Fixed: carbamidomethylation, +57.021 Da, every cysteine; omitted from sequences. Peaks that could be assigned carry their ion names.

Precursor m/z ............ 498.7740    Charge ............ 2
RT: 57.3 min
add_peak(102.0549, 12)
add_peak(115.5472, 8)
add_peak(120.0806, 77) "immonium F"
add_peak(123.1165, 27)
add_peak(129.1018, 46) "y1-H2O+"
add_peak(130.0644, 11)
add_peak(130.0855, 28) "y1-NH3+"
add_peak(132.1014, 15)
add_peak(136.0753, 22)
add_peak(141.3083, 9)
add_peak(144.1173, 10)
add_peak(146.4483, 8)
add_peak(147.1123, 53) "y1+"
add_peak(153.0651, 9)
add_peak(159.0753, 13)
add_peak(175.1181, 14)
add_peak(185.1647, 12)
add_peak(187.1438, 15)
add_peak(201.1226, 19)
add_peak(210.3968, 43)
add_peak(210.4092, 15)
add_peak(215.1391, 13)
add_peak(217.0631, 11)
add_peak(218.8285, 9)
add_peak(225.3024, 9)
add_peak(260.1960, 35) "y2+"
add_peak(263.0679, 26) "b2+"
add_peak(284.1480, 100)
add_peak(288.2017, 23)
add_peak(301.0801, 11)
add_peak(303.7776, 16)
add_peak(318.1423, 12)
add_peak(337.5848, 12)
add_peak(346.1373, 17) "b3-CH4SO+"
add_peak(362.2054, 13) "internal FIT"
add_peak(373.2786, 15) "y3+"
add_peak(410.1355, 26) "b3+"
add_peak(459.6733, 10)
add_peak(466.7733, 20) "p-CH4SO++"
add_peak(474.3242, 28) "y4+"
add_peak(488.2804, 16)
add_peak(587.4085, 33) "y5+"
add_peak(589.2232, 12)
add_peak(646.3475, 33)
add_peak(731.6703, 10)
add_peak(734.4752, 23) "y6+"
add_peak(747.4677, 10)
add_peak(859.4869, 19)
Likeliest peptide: M(+15.99)DFITLLK, 0.99
Chemical formula: C46H77N9O13S | Mass error: -2.7 ppm | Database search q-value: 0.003 | From protein: Uncharacterized protein LOC116288165 isoform X1 (LOC116288165, A0A6P8HDY0) | Residues: 108-115 | Neutral mass: 995.533 Da | Residues whose order the peaks leave open: M1-D2

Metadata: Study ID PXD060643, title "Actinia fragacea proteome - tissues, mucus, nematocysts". The sample analysed here came from Actinia fragacea. Conditions of this sample: extract: SDT buffer protein extract, trypsin digest. The sample was digested using trypsin. Instrument: Q Exactive HF (fragmentation by HCD).